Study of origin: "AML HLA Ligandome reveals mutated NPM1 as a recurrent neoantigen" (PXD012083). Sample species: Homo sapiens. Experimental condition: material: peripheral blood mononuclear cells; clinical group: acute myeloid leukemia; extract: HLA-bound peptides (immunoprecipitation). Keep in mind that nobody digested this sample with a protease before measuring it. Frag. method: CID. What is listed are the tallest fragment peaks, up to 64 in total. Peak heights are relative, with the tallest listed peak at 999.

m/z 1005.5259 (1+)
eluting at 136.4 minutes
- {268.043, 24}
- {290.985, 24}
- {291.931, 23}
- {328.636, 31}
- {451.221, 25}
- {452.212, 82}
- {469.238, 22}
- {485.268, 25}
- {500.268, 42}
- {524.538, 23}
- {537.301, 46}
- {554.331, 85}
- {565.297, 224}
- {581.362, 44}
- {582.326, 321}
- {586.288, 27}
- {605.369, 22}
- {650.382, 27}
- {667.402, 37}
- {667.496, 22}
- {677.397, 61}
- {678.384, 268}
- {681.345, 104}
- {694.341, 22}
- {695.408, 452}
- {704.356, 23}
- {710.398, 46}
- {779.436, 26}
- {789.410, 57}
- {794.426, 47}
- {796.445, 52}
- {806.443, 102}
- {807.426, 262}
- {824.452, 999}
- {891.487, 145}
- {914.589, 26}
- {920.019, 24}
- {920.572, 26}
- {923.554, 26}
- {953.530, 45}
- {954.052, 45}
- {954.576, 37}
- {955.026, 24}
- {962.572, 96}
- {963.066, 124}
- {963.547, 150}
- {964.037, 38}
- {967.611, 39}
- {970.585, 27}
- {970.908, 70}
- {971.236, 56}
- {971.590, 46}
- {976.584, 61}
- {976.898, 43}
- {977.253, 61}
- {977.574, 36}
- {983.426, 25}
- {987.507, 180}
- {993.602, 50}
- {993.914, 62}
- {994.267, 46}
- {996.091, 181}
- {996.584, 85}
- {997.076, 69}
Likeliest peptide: NPISGLLEY - 0.99
Elemental formula: C46H72N10O15
Monoisotopic mass: 1004.5179 Da
Bonds covered: 7 of 8
Species: Homo sapiens
Measured neutral mass: 1004.519 Da
Stretches of unproven order: S4-G5
Assignments:
b(8) 824.452
b(7) 695.408
b(6) 582.326
b(7)-NH3 678.384
b(8)-NH3 807.426
b(6)-NH3 565.297
precursor-H2O 987.507
y(8) 891.487
y(6) 681.345
b(8)-H2O 806.443
a(6) 554.331
b(5)-NH3 452.212
b(7)-H2O 677.397
y(7) 794.426
y(4) 537.301
int PISGLL 581.362
b(5)-H2O 451.221
b(5) 469.238